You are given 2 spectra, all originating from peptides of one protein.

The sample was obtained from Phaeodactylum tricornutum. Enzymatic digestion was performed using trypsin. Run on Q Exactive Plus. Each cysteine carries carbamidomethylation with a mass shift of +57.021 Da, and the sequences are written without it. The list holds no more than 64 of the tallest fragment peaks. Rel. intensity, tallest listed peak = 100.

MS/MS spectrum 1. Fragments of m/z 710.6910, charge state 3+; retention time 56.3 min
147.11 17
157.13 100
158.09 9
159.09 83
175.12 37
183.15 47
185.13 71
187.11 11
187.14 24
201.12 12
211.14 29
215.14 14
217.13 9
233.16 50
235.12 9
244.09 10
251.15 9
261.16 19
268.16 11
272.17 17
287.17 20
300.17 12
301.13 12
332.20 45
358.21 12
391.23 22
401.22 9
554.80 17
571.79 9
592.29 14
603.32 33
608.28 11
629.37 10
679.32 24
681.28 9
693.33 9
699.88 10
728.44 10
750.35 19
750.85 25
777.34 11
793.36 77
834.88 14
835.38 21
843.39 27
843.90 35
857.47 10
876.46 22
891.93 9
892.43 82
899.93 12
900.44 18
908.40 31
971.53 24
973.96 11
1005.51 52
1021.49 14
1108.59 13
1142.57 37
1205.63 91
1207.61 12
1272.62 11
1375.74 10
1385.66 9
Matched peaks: 175.12 -> y1 +R | 592.29 -> y5 | 679.32 -> y6 +S | 793.36 -> y7 +N | 892.43 -> y8 +V | 1005.51 -> y9 +L | 1142.57 -> y10 +H | 571.79 -> y10^2+ | 1385.66 -> y12 +NE | 693.33 -> y12^2+ | 750.35 -> y13^2+ +N | 843.39 -> y14^2+ +W | 899.93 -> y15^2+ +L | 185.13 -> b2 +AL | 332.20 -> b3 +F | 158.09 -> y1-17 | 358.21 -> y3-17 | 834.88 -> y14-17^2+ | 1021.49 -> y17-17^2+ | 157.13 -> a2 | 201.12 -> internal-LS | 233.16 -> internal-LF-28 | 244.09 -> internal-NE | 251.15 -> internal-HL | 261.16 -> internal-LF | 272.17 -> internal-LW-28 | 300.17 -> internal-LW | 301.13 -> internal-WN | 159.09 -> imm. W | 750.85 -> y13^2+ isotope | 835.38 -> y14-17^2+ isotope | 843.90 -> y14^2+ isotope | 900.44 -> y15^2+ isotope
Assignment: ALFLWNNEHLVNSGCLSR - almost certain, 99%

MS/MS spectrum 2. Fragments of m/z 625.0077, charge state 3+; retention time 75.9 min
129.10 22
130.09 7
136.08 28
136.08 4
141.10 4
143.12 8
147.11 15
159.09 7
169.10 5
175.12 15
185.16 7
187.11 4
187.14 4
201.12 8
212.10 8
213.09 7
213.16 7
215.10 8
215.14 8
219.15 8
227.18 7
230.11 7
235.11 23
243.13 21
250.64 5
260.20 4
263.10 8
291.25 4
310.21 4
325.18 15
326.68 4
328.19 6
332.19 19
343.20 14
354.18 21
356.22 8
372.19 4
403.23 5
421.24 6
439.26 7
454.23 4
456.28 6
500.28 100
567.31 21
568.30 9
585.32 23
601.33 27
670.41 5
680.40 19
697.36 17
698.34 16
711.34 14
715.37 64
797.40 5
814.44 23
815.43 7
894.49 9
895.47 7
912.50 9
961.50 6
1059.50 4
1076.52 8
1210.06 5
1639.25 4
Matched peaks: 147.11 -> y1 +K | 332.19 -> y3 +GQ | 403.23 -> y4 +A | 500.28 -> y5 +P | 250.64 -> y5^2+ | 601.33 -> y6 +T | 715.37 -> y7 +N | 814.44 -> y8 +V | 961.50 -> y9 +F | 1076.52 -> y10 +D | 230.11 -> b2 +QT | 343.20 -> b3 +L | 456.28 -> b4 +L | 585.32 -> b5 +E | 912.50 -> b8 +LVD | 129.10 -> y1-18 | 130.09 -> y1-17 | 697.36 -> y7-18 | 698.34 -> y7-17 | 797.40 -> y8-17 | 1059.50 -> y10-17 | 212.10 -> b2-18 | 213.09 -> b2-17 | 325.18 -> b3-18 | 439.26 -> b4-17 | 567.31 -> b5-18 | 568.30 -> b5-17 | 680.40 -> b6-18 | 894.49 -> b8-18 | 895.47 -> b8-17 | 141.10 -> internal-PA-28 | 169.10 -> internal-PA | 185.16 -> internal-LV-28 | 187.11 -> internal-VD-28 | 187.14 -> internal-TL-28 | 213.16 -> internal-LV | 215.10 -> internal-VD | 215.14 -> internal-TL | 227.18 -> internal-LL | 235.11 -> internal-DF-28 | 243.13 -> internal-LE | 263.10 -> internal-DF | 328.19 -> internal-LVD | 354.18 -> internal-PAGQ | 356.22 -> internal-LLE
Assignment: QTLLELVDFVNTPAGQK - almost certain, 99%

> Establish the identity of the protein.
Serine/threonine protein phosphatase 2A regulatory subunit (PTTT1_LOCUS55656, A0A8J9SHK1).

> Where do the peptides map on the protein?
QTLLELVDFVNTPAGQK (44-60), ALFLWNNEHLVNSGCLSR (317-334).

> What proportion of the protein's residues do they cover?
35 of 422 residues (8%).